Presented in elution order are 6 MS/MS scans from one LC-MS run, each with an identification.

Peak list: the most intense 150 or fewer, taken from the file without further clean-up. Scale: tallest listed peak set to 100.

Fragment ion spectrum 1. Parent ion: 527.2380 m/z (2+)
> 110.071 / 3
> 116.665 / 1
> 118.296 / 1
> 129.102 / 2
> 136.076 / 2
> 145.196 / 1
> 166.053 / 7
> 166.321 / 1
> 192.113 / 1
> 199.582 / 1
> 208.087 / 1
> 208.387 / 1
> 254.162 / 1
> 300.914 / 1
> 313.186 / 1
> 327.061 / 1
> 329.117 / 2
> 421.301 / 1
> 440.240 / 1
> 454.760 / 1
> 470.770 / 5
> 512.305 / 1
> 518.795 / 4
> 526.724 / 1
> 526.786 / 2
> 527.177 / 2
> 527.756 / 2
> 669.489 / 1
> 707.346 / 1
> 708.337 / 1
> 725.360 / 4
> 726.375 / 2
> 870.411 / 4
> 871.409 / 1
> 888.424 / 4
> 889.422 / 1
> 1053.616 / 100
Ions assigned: immonium Y at 136.076 | y1 at 166.053 | b3 at 313.186 | y2 at 329.117 | b7-H2O at 707.346 | b7-NH3 at 708.337 | b7 at 725.360 | b8-H2O at 870.411 | b8-H2O M+1 at 871.409 | b8 at 888.424 | b8 M+1 at 889.422
Best match: SPKPNNSYM(+15.99), probability 0.90

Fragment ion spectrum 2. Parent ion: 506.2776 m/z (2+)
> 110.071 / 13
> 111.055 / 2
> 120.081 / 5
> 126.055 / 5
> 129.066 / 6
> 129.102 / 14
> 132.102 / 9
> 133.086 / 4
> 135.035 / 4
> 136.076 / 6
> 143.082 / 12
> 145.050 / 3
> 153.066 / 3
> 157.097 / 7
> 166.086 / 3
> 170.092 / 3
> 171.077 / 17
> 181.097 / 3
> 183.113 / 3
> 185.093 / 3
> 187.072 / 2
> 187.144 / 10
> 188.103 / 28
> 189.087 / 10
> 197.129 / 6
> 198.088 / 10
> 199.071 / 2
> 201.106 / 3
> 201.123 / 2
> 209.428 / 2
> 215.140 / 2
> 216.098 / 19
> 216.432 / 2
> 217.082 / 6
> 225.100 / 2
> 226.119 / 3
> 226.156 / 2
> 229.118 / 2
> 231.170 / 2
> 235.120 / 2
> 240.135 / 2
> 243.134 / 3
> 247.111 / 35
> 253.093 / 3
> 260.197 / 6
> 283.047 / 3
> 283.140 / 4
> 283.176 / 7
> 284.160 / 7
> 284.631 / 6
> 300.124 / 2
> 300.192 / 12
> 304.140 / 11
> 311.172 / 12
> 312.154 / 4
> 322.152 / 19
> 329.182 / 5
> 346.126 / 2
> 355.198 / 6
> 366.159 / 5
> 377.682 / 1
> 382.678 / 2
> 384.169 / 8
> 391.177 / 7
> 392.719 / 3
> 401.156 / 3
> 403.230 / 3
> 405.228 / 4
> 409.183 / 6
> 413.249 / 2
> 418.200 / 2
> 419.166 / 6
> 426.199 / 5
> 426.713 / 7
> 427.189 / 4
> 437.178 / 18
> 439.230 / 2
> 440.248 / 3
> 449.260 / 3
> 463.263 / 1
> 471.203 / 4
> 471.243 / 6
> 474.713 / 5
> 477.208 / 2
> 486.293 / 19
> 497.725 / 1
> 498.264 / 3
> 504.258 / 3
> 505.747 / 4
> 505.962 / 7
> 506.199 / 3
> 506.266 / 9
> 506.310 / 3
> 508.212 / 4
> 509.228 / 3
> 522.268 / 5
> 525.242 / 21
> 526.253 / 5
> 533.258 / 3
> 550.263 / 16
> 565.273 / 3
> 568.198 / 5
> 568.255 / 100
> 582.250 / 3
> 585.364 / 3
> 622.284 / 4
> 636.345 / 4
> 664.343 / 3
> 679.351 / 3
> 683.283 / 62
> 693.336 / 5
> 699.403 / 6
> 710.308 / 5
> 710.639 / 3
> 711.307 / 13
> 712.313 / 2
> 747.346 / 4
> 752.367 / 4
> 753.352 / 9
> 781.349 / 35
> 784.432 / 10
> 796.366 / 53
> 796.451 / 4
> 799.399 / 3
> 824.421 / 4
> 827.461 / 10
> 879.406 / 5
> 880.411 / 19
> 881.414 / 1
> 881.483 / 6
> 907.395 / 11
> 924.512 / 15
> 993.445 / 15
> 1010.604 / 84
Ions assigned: y1 at 132.102 | a2 at 157.097 | b2 at 185.093 | y2 at 260.197 | y7-H2O(2+) at 405.228 | b4-H2O at 409.183 | b4 at 427.189 | y4 at 486.293 | a5 at 498.264 | b5-NH3 at 509.228 | b5 at 526.253 | y5 at 585.364 | y6 at 699.403 | b7 at 752.367 | y7 at 827.461 | y8 at 924.512
Best match: SPQNVPEKL, probability 0.90
Probably mixed in: NTIDPSHPM/2 at m/z 506.23, with b2 at 216.098 | y2 at 247.111 | b3 at 329.182 | y3 at 384.169 | y4 at 471.203 | y5 at 568.255 | y6 at 683.283 | y7 at 796.366

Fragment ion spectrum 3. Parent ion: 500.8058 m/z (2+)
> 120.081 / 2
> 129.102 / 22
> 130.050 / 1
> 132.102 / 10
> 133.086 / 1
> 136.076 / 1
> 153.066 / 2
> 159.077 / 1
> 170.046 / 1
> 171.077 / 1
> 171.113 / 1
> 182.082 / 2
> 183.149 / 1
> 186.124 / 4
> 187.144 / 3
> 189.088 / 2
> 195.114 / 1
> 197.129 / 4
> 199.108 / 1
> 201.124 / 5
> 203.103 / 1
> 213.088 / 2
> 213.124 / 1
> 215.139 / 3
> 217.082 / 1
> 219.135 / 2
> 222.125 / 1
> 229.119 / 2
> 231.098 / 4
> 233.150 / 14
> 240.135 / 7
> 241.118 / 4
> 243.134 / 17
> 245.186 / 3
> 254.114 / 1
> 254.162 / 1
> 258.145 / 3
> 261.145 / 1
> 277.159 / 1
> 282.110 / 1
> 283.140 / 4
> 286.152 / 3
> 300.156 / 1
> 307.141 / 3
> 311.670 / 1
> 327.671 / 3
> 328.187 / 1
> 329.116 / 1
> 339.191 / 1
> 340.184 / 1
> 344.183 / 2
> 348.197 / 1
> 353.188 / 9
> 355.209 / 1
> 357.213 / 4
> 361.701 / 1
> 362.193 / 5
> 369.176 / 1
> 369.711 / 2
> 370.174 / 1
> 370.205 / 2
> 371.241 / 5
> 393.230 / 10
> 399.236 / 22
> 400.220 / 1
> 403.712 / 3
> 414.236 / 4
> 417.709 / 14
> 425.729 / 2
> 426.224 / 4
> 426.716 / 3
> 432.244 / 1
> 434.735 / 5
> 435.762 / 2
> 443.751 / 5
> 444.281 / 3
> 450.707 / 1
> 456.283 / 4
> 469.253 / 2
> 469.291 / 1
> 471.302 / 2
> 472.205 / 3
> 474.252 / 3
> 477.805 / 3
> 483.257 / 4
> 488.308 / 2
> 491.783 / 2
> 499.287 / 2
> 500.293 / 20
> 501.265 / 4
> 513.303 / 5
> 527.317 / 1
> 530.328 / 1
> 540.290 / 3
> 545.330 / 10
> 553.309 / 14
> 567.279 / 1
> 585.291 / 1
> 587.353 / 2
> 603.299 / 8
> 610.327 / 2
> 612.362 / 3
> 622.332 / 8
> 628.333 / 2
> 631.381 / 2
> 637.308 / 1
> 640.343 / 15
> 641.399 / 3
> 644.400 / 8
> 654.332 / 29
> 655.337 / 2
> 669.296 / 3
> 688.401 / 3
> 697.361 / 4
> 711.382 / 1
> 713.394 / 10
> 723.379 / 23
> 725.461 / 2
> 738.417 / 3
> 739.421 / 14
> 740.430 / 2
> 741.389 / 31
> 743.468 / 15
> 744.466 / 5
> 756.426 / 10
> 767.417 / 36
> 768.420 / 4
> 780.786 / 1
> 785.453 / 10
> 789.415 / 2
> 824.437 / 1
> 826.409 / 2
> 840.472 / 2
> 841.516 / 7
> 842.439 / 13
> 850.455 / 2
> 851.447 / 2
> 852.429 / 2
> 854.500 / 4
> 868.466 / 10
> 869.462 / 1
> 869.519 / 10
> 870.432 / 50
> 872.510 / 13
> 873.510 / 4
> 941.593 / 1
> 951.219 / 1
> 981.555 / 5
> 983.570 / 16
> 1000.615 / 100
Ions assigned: y1 at 132.102 | b2-H2O at 240.135 | b2-NH3 at 241.118 | y2 at 245.186 | b2 at 258.145 | b3-NH3 at 340.184 | b3 at 357.213 | b7-H2O(2+) at 369.711 | b7-NH3(2+) at 370.205 | b4 at 456.283 | y4 at 488.308 | b5 at 513.303 | y5-H2O at 527.317 | y5 at 545.330 | b6 at 641.399 | y6 at 644.400 | y7-H2O at 725.461 | b7-H2O at 738.417 | y7 at 743.468 | y7 M+1 at 744.466 | b7 at 756.426 | y8-H2O at 854.500 | y8 at 872.510 | y8 M+1 at 873.510
Best match: KEVVGKDLL, probability 0.99

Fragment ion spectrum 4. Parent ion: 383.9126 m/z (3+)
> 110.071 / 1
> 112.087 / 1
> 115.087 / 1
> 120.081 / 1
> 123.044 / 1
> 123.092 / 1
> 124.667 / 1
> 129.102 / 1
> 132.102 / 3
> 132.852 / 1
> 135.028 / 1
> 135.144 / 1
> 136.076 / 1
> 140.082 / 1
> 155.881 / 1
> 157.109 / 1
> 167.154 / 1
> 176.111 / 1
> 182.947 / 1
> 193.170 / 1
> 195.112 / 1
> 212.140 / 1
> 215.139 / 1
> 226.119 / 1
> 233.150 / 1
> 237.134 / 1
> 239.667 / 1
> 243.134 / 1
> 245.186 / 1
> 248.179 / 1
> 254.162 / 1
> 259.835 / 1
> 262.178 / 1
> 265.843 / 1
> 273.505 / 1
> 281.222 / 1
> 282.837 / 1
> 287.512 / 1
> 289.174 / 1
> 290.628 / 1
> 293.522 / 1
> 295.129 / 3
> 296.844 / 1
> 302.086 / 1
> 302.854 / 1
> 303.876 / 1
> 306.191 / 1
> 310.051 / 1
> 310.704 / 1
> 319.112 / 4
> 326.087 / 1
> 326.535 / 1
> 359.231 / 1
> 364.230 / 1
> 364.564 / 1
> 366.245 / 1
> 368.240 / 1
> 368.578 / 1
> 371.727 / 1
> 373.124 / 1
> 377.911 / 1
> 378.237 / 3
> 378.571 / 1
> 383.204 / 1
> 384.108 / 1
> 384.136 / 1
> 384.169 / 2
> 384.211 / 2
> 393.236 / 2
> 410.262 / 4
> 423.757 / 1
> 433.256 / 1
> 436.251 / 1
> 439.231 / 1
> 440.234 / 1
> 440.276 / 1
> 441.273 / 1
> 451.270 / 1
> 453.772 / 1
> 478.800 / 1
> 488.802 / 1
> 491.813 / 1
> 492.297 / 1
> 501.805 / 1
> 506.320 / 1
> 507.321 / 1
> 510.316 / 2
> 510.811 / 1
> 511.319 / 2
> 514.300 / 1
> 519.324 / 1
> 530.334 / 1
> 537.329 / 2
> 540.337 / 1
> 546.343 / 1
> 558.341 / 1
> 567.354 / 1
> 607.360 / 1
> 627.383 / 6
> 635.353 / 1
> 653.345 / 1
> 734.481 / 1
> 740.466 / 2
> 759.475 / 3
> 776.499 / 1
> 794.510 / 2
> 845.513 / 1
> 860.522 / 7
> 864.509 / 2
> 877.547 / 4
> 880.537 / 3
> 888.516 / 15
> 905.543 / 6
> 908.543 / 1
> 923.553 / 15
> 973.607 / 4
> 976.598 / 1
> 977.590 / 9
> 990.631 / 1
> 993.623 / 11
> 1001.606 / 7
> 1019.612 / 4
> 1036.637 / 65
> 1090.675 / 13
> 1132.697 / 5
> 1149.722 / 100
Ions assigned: immonium R-NH3 at 112.087 | y1 at 132.102 | b2-NH3 at 237.134 | y2 at 245.186 | b2 at 254.162 | b4(2+) at 262.178 | b5(2+) at 310.704 | precursor-H2O(3+) at 377.911 | precursor-NH3(3+) at 378.237 | precursor-NH3(3+) M+1 at 378.571 | internal PRE at 383.204 | b3-NH3 at 393.236 | b3 at 410.262 | y7-NH3(2+) at 440.276 | y8-NH3(2+) at 488.802 | b4-NH3 at 506.320 | b4-NH3 M+1 at 507.321 | y4 at 530.334 | y5 at 627.383 | y6 at 740.466 | b6-NH3 at 759.475 | b6 at 776.499 | a7 at 877.547 | b7-NH3 at 888.516 | b7 at 905.543 | y8-NH3 at 976.598 | y8 at 993.623 | b8-NH3 at 1001.606 | precursor at 1149.722
Best match: RPRIPRELL, probability 0.99

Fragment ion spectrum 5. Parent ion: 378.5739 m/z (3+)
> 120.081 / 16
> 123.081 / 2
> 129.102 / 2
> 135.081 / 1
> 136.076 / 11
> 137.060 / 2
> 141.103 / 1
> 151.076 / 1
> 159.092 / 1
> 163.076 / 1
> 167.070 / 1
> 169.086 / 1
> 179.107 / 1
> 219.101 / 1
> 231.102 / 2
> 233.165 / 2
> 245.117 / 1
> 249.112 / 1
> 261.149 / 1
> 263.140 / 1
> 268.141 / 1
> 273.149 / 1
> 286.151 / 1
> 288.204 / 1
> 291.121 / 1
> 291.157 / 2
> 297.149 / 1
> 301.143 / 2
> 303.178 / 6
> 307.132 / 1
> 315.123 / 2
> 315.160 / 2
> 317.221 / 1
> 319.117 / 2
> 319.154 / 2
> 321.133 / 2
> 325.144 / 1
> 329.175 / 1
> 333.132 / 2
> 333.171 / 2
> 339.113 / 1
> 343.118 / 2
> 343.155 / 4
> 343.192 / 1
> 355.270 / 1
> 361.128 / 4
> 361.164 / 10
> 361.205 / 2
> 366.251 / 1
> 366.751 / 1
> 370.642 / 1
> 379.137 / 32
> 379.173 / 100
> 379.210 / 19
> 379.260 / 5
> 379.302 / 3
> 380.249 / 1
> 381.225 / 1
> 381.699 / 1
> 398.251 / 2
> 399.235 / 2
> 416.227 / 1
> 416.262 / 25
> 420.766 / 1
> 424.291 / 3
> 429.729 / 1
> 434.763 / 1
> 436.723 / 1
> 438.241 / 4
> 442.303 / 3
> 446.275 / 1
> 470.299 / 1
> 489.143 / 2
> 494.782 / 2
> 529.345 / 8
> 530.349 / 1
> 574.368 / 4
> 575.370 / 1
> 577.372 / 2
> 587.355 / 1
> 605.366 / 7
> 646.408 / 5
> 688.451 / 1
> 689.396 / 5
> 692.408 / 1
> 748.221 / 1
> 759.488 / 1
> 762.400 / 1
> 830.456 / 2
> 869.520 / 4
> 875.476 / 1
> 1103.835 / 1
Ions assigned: immonium Y at 136.076 | y2 at 288.204 | b3 at 355.270 | y3-H2O at 398.251 | y3-NH3 at 399.235 | y3 at 416.262 | b4-H2O at 424.291 | b4 at 442.303 | y4 at 529.345 | y4 M+1 at 530.349 | a5 at 577.372 | b5-H2O at 587.355 | b5 at 605.366 | y5 at 692.408
Best match: KLLSYIQRL, probability 0.99

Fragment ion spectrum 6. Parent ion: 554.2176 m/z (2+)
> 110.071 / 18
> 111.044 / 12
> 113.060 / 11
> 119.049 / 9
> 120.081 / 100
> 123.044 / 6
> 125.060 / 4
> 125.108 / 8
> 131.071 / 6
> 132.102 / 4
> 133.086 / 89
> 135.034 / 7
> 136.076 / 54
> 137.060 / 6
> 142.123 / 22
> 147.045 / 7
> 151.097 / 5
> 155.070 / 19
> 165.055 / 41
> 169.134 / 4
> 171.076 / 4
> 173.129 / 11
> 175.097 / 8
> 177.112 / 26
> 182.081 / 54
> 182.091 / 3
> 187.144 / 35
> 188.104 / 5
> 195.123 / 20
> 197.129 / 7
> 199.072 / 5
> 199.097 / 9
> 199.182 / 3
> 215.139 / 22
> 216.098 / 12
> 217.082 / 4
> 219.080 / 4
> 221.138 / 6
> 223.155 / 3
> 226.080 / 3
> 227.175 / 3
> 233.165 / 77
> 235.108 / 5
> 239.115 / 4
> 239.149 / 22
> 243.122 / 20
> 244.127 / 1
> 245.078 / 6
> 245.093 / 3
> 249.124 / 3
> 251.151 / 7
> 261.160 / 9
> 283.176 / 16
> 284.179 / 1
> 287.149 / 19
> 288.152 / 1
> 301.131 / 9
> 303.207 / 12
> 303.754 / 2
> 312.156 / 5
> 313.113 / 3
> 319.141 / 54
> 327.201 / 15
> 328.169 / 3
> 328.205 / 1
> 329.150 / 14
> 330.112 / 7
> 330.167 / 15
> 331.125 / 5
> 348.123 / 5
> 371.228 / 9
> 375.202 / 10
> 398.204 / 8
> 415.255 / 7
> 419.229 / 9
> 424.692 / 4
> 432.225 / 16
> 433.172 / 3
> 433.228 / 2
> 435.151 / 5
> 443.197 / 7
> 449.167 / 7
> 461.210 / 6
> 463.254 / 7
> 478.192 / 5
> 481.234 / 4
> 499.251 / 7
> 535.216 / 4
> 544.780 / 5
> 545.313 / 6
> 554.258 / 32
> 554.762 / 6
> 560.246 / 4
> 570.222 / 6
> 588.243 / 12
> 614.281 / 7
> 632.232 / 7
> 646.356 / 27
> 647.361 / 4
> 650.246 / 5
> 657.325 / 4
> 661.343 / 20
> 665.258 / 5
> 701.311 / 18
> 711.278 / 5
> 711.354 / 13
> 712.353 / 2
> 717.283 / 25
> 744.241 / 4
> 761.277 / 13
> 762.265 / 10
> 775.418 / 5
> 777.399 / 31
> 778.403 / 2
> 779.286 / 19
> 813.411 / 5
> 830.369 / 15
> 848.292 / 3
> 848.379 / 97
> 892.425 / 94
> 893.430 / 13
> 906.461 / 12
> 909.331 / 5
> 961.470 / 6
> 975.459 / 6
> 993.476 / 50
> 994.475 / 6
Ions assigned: immonium F at 120.081 | immonium Y at 136.076 | y1 at 182.081 | a2 at 188.104 | b2-NH3 at 199.072 | b2 at 216.098 | b3-H2O at 313.113 | y2 at 329.150 | b3 at 331.125 | b4 at 478.192 | b5 at 535.216 | b6-H2O at 632.232 | b6 at 650.246 | b7-H2O at 761.277 | b7-NH3 at 762.265 | b7 at 779.286 | b8-NH3 at 909.331
Best match: NTDFGDEFY, probability 0.99
Probably mixed in: LTDMTLLHY/2 at m/z 553.78, with b2 at 215.139 | y2 at 319.141 | b3 at 330.167 | y3 at 432.225 | b4 at 461.210 | y4 at 545.313 | y5 at 646.356 | y6 at 777.399 | y7 at 892.425 | y8 at 993.476

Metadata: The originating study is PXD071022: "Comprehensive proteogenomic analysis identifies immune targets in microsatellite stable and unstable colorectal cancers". The sample is from Homo sapiens. Sample conditions: material: primary tumor tissue (colon); clinical group: colorectal adenocarcinoma; extract: HLA class I peptides (W6/32 immunoprecipitation). No protease step here; the peptides were measured undigested. Recorded on Orbitrap Ascend.